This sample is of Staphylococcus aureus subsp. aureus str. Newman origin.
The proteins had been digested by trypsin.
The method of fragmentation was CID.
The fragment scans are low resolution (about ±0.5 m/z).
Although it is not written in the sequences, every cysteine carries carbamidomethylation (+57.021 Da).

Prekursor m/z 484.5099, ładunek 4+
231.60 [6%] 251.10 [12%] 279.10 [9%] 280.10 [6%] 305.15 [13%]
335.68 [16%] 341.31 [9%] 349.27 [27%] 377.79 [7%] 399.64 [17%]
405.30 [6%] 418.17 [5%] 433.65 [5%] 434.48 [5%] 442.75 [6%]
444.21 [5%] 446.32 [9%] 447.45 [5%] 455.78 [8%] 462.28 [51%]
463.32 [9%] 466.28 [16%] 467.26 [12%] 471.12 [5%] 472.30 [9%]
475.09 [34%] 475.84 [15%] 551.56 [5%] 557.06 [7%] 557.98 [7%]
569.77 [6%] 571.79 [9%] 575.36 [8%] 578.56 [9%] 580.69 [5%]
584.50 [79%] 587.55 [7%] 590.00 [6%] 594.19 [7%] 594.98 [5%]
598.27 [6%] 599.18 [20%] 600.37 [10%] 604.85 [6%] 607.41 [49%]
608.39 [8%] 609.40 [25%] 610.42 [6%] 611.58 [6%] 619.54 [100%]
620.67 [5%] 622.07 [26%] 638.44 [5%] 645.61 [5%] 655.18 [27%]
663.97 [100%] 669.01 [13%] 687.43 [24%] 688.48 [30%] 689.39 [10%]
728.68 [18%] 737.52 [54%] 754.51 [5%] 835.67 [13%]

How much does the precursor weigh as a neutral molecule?
Neutral mass = 4 × (m/z − 1.00728) = 1934.010 Da.

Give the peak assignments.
{"305.15": "y_5 2+", "349.27": "y_3", "462.28": "y_4", "463.32": "y_4 isotope", "584.50": "y_15 3+", "599.18": "b_6", "600.37": "b_6 isotope", "607.41": "b_11 2+", "609.40": "y_5", "610.42": "y_5 isotope", "619.54": "y_10 2+", "663.97": "b_12 2+", "669.01": "y_11 2+", "737.52": "b_13 2+", "754.51": "y_13 2+", "835.67": "b_15-H2O 2+"}

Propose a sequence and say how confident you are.
ALKDNGVDREDLFITTK
Confidence: secure, 99%